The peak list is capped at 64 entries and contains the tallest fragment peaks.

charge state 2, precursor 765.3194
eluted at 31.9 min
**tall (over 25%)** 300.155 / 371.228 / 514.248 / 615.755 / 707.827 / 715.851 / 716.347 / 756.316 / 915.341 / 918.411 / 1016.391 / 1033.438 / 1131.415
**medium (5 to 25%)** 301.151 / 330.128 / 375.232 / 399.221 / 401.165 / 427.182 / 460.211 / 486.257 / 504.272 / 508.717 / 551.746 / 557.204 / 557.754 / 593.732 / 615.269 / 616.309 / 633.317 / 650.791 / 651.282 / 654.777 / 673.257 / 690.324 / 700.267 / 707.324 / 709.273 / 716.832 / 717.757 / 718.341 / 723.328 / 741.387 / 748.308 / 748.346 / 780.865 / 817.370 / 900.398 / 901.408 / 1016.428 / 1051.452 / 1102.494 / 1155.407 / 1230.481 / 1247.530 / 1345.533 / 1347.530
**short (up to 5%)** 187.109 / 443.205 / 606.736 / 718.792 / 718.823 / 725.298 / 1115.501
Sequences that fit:
1. LADVDTS[Phospho]DEESIR | 98%
Intensity explained: 60% | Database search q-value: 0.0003 | Neutral mass: 1528.624 Da | Order taken from the database: L1-A2, S11-R13
Peaks accounted for: 300.155: b3, 330.128: int DVD, 371.228: a4, 375.232: y3, 399.221: b4, 401.165: int ADVD, 486.257: y4-H2O, 504.272: y4, 514.248: b5, 557.204: y9-H2O++, 606.736: y10-H2O++, 615.755: y10++, 633.317: y5, 673.257: y11++, 700.267: y12-NH3++, 748.346: y6, 756.316: prec-H2O++, 817.370: y7-H3PO4, 915.341: y7, 918.411: y8-H3PO4, 1016.391: y8, 1033.438: y9-H3PO4, 1131.415: y9, 1155.407: b10, 1230.481: y10, 1247.530: y11-H3PO4

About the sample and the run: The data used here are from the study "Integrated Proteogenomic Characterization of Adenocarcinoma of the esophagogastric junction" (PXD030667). Sample organism: Homo sapiens. Proteogenomic study of adenocarcinoma of the esophagogastric junction (AEG), profiling the proteome and phosphoproteome of tumor tissues and paired normal adjacent tissues from 103 untreated patients. Tumor versus normal differences and proteomic subtypes of tumors were examined. Tissue ground in liquid nitrogen, Triton X-100 lysis, TCA precipitation, trypsin digestion; IMAC phosphopeptide enrichment for phosphoproteome; nanoElute nanoLC on 25 cm C18 column, timsTOF Pro in PASEF mode. Digestion protease: trypsin.